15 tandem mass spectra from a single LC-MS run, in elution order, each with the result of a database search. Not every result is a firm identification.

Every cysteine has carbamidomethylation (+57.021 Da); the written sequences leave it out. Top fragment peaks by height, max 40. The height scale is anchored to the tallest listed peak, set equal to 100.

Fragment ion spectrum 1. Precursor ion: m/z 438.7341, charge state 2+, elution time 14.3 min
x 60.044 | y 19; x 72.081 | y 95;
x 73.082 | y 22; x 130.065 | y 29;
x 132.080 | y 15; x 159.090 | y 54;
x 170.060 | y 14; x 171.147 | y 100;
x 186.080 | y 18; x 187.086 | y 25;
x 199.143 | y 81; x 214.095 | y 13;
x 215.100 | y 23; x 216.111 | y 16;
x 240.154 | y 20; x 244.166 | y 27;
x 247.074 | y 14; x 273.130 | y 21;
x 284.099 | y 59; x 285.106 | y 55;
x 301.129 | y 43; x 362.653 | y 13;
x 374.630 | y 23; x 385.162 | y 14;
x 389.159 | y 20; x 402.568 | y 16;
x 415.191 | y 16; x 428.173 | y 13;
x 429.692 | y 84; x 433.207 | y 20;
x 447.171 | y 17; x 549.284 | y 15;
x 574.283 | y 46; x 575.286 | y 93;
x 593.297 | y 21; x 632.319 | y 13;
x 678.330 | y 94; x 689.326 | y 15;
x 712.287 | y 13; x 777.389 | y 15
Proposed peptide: not identified

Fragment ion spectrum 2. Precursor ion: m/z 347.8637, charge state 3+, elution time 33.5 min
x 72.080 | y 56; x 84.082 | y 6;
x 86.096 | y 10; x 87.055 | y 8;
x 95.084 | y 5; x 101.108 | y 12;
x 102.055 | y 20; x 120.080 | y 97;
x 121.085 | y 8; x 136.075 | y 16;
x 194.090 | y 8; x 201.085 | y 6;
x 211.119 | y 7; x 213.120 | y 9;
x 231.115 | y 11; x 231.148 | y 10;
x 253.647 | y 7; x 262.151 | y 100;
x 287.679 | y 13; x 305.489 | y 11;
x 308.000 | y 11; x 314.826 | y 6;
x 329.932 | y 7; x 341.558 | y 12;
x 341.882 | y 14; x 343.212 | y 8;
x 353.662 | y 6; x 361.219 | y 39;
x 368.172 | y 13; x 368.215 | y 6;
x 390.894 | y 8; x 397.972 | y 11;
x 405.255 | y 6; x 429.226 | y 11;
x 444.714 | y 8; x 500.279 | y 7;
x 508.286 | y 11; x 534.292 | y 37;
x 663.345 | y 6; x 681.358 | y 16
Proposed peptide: K[Methyl]VYEFVSR
Conf.: tentative
Lower-ranked matches: KVYE[Methyl]FVSR, tentative
Annotation under the best match: y2+ = 262.151; immonium F = 120.080; immonium V = 72.080; y3+ = 361.219; b4+ = 534.292; immonium E = 102.055; immonium Y = 136.075; b5+ = 681.358; y4+ = 508.286; y3-H2O+ = 343.212; immonium F 13C = 121.085; b5-H2O+ = 663.345; b3+ = 405.255

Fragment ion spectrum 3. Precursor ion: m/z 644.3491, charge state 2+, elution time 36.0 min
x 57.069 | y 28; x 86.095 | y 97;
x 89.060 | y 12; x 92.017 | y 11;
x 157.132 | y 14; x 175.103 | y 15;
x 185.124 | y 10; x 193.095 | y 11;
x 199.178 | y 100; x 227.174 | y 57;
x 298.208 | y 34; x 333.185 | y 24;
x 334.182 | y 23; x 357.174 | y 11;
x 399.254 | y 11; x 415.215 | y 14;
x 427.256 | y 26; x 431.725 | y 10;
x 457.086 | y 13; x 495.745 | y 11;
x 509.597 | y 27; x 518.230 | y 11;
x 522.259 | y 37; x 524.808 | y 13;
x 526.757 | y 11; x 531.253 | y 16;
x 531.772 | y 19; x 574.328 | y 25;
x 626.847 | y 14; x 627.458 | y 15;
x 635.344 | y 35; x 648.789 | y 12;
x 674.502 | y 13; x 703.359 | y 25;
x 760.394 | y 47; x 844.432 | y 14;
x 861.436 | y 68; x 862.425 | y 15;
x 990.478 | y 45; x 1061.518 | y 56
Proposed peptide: unidentified

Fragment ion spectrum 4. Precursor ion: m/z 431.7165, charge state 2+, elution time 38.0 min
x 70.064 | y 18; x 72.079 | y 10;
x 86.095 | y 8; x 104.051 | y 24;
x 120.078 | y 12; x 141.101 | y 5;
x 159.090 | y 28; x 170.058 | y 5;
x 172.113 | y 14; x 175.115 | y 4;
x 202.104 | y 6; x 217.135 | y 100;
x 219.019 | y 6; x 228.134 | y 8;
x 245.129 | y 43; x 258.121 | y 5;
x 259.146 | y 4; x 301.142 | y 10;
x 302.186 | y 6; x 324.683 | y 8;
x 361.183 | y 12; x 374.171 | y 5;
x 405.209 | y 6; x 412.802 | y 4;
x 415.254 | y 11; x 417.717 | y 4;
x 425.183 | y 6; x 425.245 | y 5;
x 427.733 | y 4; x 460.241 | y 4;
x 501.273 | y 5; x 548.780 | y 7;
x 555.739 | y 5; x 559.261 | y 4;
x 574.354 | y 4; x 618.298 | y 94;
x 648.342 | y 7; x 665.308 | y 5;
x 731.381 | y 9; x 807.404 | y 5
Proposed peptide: MLWAGER
Conf.: leaning
Lower-ranked matches: nothing close
Annotation: a2+ = 217.135; y5+ = 618.298; b2+ = 245.129; immonium W = 159.090; immonium M = 104.051; y3+ = 361.183; y5-NH3++ = 301.142; y6+ = 731.381; immonium L/I = 86.095; internal WA = 258.121; b5+ = 559.261

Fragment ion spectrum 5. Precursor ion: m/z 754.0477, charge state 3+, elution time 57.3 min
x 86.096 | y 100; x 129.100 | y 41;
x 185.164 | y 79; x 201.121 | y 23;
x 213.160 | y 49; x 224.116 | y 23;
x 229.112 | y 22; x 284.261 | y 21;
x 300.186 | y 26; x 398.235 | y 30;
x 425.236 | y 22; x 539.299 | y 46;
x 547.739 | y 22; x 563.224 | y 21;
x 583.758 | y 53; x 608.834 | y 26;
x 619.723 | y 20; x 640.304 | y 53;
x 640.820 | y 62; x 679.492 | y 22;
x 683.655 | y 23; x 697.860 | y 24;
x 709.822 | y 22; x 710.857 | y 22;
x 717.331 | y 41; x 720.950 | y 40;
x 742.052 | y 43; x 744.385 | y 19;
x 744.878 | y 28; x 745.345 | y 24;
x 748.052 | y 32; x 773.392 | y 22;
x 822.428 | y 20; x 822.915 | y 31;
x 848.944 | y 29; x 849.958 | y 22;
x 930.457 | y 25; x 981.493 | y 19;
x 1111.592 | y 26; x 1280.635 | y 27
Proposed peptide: LVSTSEVILPNSENTVGGHLR, carrying a calcium ion in place of two protons (+37.947 Da) at an undetermined site
Conf.: tentative
Lower-ranked matches: nothing close
Annotation: immonium L/I = 86.096; a2+ = 185.164; y12++ = 640.820; b2+ = 213.160; y5+ = 539.299; prec-H2O+++ = 748.052; y12+ = 1280.635; b3+ = 300.186; y17++ = 930.457

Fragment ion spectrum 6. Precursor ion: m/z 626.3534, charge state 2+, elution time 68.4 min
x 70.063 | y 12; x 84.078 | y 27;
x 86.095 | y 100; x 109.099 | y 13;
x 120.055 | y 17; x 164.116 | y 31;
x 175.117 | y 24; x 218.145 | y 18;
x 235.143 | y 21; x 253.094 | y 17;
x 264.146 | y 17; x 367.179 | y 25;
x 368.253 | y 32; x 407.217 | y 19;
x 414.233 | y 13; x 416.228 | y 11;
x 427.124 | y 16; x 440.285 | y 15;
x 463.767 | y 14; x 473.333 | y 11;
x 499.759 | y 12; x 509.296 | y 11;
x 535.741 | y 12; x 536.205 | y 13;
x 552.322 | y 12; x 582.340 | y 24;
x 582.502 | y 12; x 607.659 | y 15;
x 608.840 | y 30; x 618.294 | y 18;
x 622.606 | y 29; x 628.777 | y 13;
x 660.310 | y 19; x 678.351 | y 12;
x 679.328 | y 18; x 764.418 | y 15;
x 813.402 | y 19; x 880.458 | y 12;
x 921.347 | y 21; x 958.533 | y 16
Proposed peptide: unknown

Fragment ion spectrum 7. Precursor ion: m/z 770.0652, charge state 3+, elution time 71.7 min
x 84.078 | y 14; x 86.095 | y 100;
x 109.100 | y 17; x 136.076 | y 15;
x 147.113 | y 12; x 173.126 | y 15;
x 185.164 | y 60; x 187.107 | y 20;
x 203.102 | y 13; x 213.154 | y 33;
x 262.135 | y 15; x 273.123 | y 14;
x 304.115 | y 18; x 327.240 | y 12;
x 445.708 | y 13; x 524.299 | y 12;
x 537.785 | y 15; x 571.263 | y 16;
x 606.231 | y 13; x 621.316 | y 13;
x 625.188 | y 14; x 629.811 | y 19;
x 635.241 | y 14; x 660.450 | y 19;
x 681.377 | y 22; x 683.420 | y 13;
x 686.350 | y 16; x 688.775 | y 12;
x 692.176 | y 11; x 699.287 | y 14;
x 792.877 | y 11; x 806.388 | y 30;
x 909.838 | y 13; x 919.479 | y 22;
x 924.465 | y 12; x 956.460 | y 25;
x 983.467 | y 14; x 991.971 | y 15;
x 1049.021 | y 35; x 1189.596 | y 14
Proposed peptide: LVLAPHDPMQSSLLNSTLEDK
Conf.: fairly confident
Lower-ranked matches: nothing close
Explained intensity: 44%; Backbone bonds with an ion: 7 of 20; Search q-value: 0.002
Annotation: immonium L/I = 86.095; a2+ = 185.164; y7+ = 806.388; y17++ = 956.460; y8+ = 919.479; b12-H2O++ = 629.811; b13-H2O++ = 686.350; y2+ = 262.135; y18++ = 991.971; y18-NH3++ = 983.467; b11+ = 1189.596; y1+ = 147.113

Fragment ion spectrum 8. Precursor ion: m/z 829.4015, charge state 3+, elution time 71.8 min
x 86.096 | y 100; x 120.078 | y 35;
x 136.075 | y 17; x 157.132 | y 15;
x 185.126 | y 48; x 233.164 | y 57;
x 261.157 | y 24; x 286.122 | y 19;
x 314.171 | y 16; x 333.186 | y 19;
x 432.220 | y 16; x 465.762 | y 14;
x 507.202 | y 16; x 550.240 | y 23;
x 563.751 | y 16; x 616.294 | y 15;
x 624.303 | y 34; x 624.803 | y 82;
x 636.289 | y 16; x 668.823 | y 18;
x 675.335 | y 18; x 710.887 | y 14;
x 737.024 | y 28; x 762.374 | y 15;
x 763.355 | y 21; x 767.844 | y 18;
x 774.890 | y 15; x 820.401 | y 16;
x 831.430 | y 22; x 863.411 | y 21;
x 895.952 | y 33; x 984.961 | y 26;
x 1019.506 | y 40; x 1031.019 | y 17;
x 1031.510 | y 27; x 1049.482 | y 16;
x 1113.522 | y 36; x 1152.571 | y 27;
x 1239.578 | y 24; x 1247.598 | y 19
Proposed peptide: IFEQAQNCLLPMGVTSENVASR with a sodium ion in place of a proton (+21.982 Da) (unlocalised)
Conf.: tentative
Lower-ranked matches: nothing close
Annotation: immonium L/I = 86.096; a2+ = 233.164; y10+ = 1019.506; y20++ = 1113.522; immonium F = 120.078; y12++ = 624.303; b10+ = 1239.578; b2+ = 261.157; y8+ = 863.411; y12+ = 1247.598; internal PMG = 286.122; y3+ = 333.186; y6+ = 675.335; y8++ = 432.220; y7+ = 762.374

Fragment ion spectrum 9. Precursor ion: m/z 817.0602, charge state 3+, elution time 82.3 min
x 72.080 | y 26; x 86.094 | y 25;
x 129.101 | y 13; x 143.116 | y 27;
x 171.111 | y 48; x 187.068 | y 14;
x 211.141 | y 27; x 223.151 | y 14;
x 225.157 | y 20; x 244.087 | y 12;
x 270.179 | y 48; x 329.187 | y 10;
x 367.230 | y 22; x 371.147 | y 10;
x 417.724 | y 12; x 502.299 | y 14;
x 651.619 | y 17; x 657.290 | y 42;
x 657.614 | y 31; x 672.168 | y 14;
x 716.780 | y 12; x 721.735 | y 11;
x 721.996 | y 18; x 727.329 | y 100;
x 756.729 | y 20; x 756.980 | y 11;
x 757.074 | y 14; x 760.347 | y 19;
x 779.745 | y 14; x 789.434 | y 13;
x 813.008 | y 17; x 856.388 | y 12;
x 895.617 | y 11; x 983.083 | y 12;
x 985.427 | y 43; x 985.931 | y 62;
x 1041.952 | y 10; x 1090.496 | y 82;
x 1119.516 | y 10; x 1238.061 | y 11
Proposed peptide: not identified

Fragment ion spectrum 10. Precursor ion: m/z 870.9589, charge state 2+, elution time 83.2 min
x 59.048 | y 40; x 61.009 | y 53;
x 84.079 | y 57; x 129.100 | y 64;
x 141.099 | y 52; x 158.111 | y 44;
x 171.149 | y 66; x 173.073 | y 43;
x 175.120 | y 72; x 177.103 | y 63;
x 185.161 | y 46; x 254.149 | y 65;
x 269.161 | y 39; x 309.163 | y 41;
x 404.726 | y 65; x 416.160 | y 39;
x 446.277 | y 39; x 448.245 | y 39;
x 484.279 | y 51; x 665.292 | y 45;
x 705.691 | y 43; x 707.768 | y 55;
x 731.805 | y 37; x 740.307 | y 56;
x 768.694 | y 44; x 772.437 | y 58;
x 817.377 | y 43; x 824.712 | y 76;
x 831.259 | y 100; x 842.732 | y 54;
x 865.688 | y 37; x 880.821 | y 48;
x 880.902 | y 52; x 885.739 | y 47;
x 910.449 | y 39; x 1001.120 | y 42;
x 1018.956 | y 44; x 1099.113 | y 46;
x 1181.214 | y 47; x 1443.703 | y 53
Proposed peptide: VVVADTLQEIVFNSGK and a sodium ion in place of a proton (+21.982 Da), position not fixed by the fragments
Conf.: tentative
Lower-ranked matches: nothing close
Annotation: a2+ = 171.149; y13+ = 1443.703; b5+ = 484.279

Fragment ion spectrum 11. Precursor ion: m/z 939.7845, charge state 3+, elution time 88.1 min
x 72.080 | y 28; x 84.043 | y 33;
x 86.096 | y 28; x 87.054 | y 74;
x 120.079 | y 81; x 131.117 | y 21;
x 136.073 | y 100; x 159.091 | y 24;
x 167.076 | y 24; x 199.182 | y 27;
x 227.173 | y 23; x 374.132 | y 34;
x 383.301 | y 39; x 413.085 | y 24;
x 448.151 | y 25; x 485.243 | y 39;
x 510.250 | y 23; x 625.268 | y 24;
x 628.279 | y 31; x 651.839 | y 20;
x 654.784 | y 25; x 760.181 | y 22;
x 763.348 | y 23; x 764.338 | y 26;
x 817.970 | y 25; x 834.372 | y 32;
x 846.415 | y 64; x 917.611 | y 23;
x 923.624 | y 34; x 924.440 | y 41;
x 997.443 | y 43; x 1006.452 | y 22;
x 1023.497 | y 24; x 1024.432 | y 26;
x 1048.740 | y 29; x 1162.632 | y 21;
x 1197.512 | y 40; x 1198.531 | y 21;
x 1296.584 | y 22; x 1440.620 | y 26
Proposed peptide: ILAIGTSNPSNYFNQAEYADYYFR
Conf.: fairly confident
Lower-ranked matches: nothing close
Explained intensity: 45%; Backbone bonds with an ion: 7 of 23; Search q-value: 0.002
Annotation: immonium Y = 136.073; immonium F = 120.079; immonium N = 87.054; y7+ = 997.443; y9+ = 1197.512; y3+ = 485.243; immonium E-H2O = 84.043; y6+ = 834.372; immonium L/I = 86.096; a2+ = 199.182; y16++ = 1024.432; y10-NH3++ = 654.784; y5+ = 763.348; b2+ = 227.173

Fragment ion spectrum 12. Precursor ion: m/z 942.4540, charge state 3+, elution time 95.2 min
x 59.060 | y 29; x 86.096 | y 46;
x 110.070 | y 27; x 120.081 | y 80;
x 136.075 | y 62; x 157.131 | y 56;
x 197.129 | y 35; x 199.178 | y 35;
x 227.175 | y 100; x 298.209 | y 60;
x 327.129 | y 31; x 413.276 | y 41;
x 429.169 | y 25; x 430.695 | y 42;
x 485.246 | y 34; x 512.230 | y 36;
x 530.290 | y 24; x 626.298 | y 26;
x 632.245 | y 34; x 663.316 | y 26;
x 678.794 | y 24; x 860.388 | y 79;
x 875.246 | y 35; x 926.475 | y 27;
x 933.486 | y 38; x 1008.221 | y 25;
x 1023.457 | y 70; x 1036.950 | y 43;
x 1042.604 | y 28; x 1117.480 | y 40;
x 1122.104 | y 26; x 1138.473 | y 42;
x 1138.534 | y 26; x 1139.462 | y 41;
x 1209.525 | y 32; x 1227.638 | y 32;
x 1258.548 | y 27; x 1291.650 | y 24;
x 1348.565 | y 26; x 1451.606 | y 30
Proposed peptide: ILAIGTANPDNFFNQADYPDYYFR
Conf.: fairly confident
Lower-ranked matches: nothing close
Explained intensity: 54%; Backbone bonds with an ion: 9 of 23; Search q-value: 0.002
Annotation: b2+ = 227.175; immonium F = 120.081; y6+ = 860.388; y7+ = 1023.457; immonium Y = 136.075; b3+ = 298.209; immonium L/I = 86.096; y8+ = 1138.473; y6++ = 430.695; y7++ = 512.230; a2+ = 199.178; y3+ = 485.246; y9+ = 1209.525; b12+ = 1227.638; internal YY = 327.129; y11+ = 1451.606; internal NQAD = 429.169

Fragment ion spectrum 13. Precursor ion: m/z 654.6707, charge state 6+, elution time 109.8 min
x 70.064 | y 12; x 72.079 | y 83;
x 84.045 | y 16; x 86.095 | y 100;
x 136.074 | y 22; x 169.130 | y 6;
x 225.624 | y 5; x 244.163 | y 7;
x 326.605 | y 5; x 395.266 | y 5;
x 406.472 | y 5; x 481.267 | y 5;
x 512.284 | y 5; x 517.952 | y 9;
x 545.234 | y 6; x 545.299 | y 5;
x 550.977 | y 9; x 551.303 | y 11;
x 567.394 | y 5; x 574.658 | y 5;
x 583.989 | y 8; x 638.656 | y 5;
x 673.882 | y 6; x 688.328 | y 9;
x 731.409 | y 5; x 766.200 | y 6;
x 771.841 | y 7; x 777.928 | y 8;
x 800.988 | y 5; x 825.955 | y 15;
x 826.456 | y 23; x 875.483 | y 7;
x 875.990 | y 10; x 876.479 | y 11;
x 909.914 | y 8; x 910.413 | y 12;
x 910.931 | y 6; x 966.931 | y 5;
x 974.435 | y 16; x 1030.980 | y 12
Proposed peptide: VPVLVHHDKPLAESQVILEYIDETWENYPILPK + a calcium ion in place of two protons (+37.947 Da) (site open)
Conf.: tentative
Lower-ranked matches: nothing close
Annotation: immonium L/I = 86.095; immonium V = 72.079; b15++ 13C = 826.456; immonium Y = 136.074; y15++ = 974.435; immonium E-H2O = 84.045; b15++ = 825.955; y16++ = 1030.980; y14++ 13C = 910.413; immonium P = 70.064; b16++ 13C = 875.990; b15+++ = 550.977; y14++ = 909.914; b16+++ = 583.989; y2+ = 244.163; y12++ = 771.841; b16++ = 875.483; y5+ = 567.394

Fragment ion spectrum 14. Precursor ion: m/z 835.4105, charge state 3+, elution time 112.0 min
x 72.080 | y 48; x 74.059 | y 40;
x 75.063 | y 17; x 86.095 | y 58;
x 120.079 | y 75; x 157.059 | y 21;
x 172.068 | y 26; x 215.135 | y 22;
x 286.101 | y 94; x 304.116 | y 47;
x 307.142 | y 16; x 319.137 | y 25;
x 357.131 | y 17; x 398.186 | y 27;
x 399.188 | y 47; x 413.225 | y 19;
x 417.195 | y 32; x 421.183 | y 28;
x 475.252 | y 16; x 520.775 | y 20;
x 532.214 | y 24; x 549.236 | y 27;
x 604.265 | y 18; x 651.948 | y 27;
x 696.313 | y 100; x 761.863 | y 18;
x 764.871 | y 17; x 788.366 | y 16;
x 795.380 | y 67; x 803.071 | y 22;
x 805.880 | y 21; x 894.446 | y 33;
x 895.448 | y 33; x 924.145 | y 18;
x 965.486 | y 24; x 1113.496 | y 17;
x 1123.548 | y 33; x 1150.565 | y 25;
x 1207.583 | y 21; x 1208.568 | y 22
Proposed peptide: none found

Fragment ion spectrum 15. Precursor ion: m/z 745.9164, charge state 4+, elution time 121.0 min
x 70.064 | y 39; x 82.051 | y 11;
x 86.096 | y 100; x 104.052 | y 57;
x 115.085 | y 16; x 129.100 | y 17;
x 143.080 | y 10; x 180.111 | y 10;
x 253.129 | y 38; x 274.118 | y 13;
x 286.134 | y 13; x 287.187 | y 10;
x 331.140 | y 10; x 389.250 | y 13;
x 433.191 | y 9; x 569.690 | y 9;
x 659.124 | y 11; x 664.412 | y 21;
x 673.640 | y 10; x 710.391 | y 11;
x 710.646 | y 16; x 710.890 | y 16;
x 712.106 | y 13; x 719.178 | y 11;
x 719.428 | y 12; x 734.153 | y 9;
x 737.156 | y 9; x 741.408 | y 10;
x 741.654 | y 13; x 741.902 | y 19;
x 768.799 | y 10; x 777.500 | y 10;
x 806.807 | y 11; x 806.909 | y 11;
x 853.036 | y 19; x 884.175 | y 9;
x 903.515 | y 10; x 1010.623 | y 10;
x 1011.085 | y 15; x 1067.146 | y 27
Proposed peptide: AAMGTMDGIIDTVSAVHPLLPLIGLLKPH
Conf.: fairly confident
Lower-ranked matches: nothing close
Explained intensity: 69%; Backbone bonds with an ion: 9 of 28; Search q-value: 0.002
Annotation: immonium L/I = 86.096; immonium M = 104.052; immonium P = 70.064; y2+ = 253.129; y20++ = 1067.146; y6+ = 664.412; prec-NH3++++ 13C = 741.902; y16++ = 853.036; y27++++ 13C = 710.646; a2+ = 115.085; y27++++ 13C2 = 710.890; y7++ = 389.250; b3+ = 274.118; prec-NH3++++ = 741.654; y23+++ = 806.807; y27++++ = 710.391; b4+ = 331.140; prec-H2O++++ = 741.408; y7+ = 777.500; b2+ = 143.080; y25+++ = 884.175

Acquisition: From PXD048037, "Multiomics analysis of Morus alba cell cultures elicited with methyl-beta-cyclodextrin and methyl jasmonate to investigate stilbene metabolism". The sample was obtained from Morus alba. Sample details: material: suspension culture cells; extract: total protein, phenol extraction, tryptic digest; time: 48 h. enzyme=trypsin. Acquisition: CID on 6550 iFunnel Q-TOF LC/MS.